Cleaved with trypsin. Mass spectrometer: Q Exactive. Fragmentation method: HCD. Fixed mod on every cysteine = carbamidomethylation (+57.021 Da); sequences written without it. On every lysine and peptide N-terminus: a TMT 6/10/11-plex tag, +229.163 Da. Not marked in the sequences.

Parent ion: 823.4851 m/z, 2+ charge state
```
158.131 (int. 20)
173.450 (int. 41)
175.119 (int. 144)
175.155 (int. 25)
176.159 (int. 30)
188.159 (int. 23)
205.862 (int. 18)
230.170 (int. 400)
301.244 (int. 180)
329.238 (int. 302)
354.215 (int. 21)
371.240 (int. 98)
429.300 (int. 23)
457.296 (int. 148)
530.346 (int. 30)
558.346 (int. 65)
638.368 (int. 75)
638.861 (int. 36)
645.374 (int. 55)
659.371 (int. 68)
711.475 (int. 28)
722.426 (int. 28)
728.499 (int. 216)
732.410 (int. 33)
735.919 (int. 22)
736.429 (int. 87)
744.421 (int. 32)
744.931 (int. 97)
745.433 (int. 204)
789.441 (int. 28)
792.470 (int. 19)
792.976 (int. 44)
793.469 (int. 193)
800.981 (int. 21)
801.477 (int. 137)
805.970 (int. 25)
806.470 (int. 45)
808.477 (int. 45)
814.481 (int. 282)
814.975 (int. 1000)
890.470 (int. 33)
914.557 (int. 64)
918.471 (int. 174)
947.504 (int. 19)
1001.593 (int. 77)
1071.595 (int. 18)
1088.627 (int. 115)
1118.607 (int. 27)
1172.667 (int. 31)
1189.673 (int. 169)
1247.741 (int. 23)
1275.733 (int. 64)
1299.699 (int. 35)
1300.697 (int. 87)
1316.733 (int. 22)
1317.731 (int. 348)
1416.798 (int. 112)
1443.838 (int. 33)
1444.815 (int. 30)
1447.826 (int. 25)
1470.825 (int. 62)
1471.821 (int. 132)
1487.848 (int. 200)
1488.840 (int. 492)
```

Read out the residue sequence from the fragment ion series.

The neutral mass is 1644.956 Da for the 2+ precursor at m/z 823.4851.

y series (read from the C-terminus; start 19.018, water plus a proton):
y1 175.119: +156.101 = R
y3 371.240: +196.121 = perhaps P + V (order unknown)
y4 728.499: +357.259 = K(+229.16)
y6 914.557: +186.058 = perhaps A + D, or E + G (order unknown)
y7 1001.593: +87.036 = S
y8 1088.627: +87.034 = S
y9 1189.673: +101.046 = T
y10 1317.731: +128.058 = Q
Remaining mass between the last y ion and MH+: 328.23 = V with the terminal +229.16

b ions, from the N-terminus, starting at a proton (1.007):
b1 329.238: +328.231 = V with the terminal +229.16
b2 457.296: +128.058 = Q
b3 558.346: +101.050 = T
b4 645.374: +87.028 = S
b5 732.410: +87.036 = S
b(n) 918.471: +186.061 = perhaps W, or A + D, or E + G (order unknown)
b(n) 1275.733: +357.262 = K(+229.16)
How far from the last b ion to MH+ minus water? 352.22 = a gap of unknown composition

What the steps support is VQTSS<186.061>K<196.121>R; they leave the rest open.

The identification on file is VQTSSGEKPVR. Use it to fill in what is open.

186.061 Da is GE, whose residues add up to 186.064.
196.121 Da is PV, whose residues add up to 196.121.
Whole peptide: calculated 1644.956 Da, measured 1644.956.

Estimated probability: 0.99
Fragment matches: [(814.975, "precursor-NH3^2+"), (230.170, "intact tag"), (1317.731, "y10"), (329.238, "b1"), (814.481, "precursor-H2O^2+"), (728.499, "y4"), (301.244, "a1"), (918.471, "b7"), (1189.673, "y9"), (457.296, "b2"), (175.119, "y1"), (1088.627, "y8"), (371.240, "y3"), (1300.697, "y10-NH3"), (736.429, "b10^2+"), (1001.593, "y7"), (638.368, "b8^2+"), (659.371, "y10^2+"), (558.346, "b3"), (1275.733, "b8"), (914.557, "y6"), (645.374, "b4"), (732.410, "b5"), (530.346, "a3"), (711.475, "y4-NH3"), (429.300, "a2"), (1247.741, "a8"), (354.215, "y3-NH3"), (1071.595, "y8-NH3")]